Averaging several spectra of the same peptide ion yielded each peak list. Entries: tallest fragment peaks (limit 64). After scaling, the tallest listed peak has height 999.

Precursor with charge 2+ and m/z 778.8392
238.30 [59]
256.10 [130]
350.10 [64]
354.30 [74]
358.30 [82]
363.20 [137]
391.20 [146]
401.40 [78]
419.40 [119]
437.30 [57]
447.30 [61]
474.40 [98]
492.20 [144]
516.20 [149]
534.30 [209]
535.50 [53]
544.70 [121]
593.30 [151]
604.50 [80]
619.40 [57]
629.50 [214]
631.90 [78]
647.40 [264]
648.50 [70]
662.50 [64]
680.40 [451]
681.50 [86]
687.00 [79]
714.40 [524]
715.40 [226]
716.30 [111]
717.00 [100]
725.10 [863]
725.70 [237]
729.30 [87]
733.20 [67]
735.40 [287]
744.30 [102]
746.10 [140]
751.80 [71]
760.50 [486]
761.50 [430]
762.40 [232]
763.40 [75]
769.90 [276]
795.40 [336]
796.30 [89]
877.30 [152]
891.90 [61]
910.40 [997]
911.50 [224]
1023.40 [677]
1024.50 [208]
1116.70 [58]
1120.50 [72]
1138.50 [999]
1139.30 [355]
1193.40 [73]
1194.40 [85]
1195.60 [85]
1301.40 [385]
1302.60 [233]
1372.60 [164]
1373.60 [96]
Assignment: SPAYDLDDSTETSR (prob. 99%)
Modifications: none
Monoisotopic mass: 1555.6638 Da
Share of listed intensity explained: 64%
Bond coverage: 11 of 13
Protein: Chromatin modification-related protein eaf6 (eaf6, O14240)
Peak annotations:
y10: 1138.50
y8: 910.40
y9: 1023.40
y6: 680.40
y11: 1301.40
y10 isotope: 1139.30
y7: 795.40
y13++: 735.40
precursor-H2O++: 769.90
b6: 647.40
y11 isotope: 1302.60
y8 isotope: 911.50
b6-H2O: 629.50
b5: 534.30
y9 isotope: 1024.50
y12: 1372.60
b8: 877.30
y5: 593.30
b5-H2O: 516.20
a4: 391.20
y4: 492.20
y3: 363.20
b3: 256.10
b4: 419.40
b7-H2O: 744.30
y12 isotope: 1373.60
y7 isotope: 796.30
y6 isotope: 681.50
b11: 1194.40
y12++: 687.00
b4-H2O: 401.40
y10-H2O: 1120.50
b6 isotope: 648.50
y6-H2O: 662.50
b3-H2O: 238.30
a6: 619.40

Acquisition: The sample was taken from Schizosaccharomyces pombe. Ion dissociation was performed by CID. Fragment masses are of low resolution, good to about 0.5 m/z.